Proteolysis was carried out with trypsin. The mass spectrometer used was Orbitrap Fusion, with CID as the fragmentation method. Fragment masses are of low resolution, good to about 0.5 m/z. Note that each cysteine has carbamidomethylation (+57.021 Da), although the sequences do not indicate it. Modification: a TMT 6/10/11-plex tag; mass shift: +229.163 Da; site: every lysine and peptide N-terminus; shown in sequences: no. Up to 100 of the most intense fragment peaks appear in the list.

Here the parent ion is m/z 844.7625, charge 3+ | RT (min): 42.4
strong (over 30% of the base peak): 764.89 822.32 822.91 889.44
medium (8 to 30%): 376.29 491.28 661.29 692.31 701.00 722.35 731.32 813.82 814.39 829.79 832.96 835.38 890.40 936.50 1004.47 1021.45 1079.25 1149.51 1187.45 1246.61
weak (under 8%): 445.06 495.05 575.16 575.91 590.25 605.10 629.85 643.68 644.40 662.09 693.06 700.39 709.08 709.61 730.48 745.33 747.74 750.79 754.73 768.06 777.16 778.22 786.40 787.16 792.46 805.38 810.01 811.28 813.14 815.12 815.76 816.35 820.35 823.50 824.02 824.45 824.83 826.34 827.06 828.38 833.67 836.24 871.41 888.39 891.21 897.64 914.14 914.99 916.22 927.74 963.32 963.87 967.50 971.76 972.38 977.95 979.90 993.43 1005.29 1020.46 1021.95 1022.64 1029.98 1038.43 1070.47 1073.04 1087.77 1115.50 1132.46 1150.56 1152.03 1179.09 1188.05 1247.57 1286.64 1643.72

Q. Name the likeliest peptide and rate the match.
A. ESEFLWQHNQDPMAVDK - firm, 99%

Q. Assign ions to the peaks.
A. 376.29 is y1+, 491.28 is y2+, 590.25 is y3+, 661.29 is y4+, 792.46 is y5+, 889.44 is y6+, 1004.47 is y7+, 1246.61 is y9+, 575.16 is b3+, 722.35 is b4+, 835.38 is b5+, 1149.51 is b7+, 1286.64 is b8+, 701.00 is b9++, 764.89 is b10++, 1643.72 is b11+, 822.32 is b11++, 936.50 is b13++, 813.82 is b11-NH3++ or b11-H2O++, 1021.45 is b6+ or b15++, 1079.25 is b16++ or y16-NH3++, 662.09 is y4+ iso1, 836.24 is b5+ iso1, 890.40 is y6+ iso1, 1005.29 is y7+ iso1, 1150.56 is b7+ iso1, 1247.57 is y9+ iso1

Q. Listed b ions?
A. b3, b4, b5, b7, b8, b9, b10, b11 and b13.

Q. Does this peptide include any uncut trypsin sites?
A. Zero missed sites.